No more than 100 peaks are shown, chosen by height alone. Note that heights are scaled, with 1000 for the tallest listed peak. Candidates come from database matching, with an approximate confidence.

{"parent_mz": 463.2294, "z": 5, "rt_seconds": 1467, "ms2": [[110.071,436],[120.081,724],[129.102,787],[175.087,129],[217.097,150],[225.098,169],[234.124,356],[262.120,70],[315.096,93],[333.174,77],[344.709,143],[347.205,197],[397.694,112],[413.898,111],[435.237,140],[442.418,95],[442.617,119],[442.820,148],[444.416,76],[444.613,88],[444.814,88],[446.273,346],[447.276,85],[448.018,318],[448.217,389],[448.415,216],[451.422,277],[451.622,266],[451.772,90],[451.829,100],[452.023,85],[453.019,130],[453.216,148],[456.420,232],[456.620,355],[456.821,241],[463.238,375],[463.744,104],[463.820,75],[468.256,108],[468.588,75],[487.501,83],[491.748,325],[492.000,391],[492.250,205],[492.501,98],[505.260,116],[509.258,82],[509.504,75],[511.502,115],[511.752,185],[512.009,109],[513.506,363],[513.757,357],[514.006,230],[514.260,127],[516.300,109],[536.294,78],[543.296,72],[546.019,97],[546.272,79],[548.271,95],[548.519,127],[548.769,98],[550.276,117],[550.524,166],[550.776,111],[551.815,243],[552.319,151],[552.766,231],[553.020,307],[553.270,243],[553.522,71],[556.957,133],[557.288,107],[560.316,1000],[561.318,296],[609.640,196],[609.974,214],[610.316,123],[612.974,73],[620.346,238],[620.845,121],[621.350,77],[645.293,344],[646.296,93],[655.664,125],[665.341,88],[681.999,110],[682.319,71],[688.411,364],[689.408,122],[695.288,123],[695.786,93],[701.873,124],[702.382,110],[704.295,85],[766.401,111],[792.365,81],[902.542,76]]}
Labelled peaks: y5+ at 560.32; immonium F at 120.08; immonium H at 110.07; y6+ at 688.41; a2+ at 234.12; y4+ at 446.27; y5+ M+1 at 561.32; y10++ at 551.82; y11++ at 620.35; y16+++ M+1 at 609.97; y3+ at 347.21; y16+++ at 609.64; y10++ M+1 at 552.32; y6++ at 344.71; y14+++ at 556.96; y12++ at 701.87; y11++ M+1 at 620.85; y11+++ at 413.90; y13++ at 766.40; y9++ at 516.30; y12+++ at 468.26; y14+++ M+1 at 557.29; y8++ at 451.77; y4+ M+1 at 447.28; y11++ M+2 at 621.35; y8+ at 902.54; y12+++ M+1 at 468.59; y5-NH3+ at 543.30; b2+ at 262.12
Suggested sequence: NFSHGTHEYHAETIKNVRTA [99%]
Formula: C100H150N32O32; Precursor mass error: +0.5 ppm; Cleavages seen: 13 of 19; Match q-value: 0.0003; Protein: Pyruvate kinase PKM (PKM, P14618); Residues: 75-94; Organism: Homo sapiens; Precursor neutral mass: 2311.111 Da

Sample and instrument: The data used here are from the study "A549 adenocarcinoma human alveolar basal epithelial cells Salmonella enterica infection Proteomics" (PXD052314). Organisms in this study: Escherichia coli and Homo sapiens. Sample conditions: strain: A549; material: cells. Protease digestion: not performed. How were the spectra acquired? On Orbitrap Exploris 480, using HCD.